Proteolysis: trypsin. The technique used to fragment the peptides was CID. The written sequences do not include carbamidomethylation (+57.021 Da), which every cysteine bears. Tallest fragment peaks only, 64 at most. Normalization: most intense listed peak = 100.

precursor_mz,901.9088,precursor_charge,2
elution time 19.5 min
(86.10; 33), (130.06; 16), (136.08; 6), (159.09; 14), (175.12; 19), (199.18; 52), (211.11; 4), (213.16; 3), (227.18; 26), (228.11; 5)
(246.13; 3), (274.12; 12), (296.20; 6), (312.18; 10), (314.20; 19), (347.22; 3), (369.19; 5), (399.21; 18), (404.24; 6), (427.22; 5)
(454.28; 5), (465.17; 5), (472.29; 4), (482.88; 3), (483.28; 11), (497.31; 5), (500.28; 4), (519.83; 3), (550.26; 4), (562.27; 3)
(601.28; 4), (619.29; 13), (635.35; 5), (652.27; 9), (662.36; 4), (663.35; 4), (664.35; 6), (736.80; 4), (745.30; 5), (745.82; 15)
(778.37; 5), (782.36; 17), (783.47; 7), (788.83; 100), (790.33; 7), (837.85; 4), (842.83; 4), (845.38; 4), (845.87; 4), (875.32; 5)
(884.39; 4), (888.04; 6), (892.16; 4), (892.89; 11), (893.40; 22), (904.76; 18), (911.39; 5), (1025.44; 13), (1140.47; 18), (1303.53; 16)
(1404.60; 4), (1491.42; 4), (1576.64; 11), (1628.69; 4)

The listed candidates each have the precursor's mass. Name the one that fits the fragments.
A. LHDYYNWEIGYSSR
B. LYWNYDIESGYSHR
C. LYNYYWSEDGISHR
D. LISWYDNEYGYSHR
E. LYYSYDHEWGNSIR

Choose D, LISWYDNEYGYSHR. Tally of matched b and y ions: 3 for A, 8 for B, 6 for C, 22 for D and 3 for E.

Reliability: firm
Peak annotations: 86.10 -> L/I immonium; 136.08 -> Y immonium; 159.09 -> W immonium; 175.12 -> y1; 199.18 -> a2; 227.18 -> b2; 274.12 -> internal SW; 296.20 -> b3-H2O; 312.18 -> y2; 314.20 -> b3; 399.21 -> y3; 465.17 -> internal WYD; 472.29 -> a4; 500.28 -> b4; 550.26 -> internal ISWY; 562.27 -> y4; 601.28 -> y5-H2O; 619.29 -> y5; 635.35 -> a5; 652.27 -> y10²⁺; 663.35 -> b5; 736.80 -> y11-NH3²⁺; 745.30 -> y11²⁺; 778.37 -> b6; 782.36 -> y6; 788.83 -> y12²⁺; 845.38 -> y13²⁺; 892.89 -> prec-H2O²⁺; 893.40 -> prec-NH3²⁺; 911.39 -> y7; 1025.44 -> y8; 1140.47 -> y9; 1303.53 -> y10; 1404.60 -> b11; 1576.64 -> y12; 1628.69 -> b13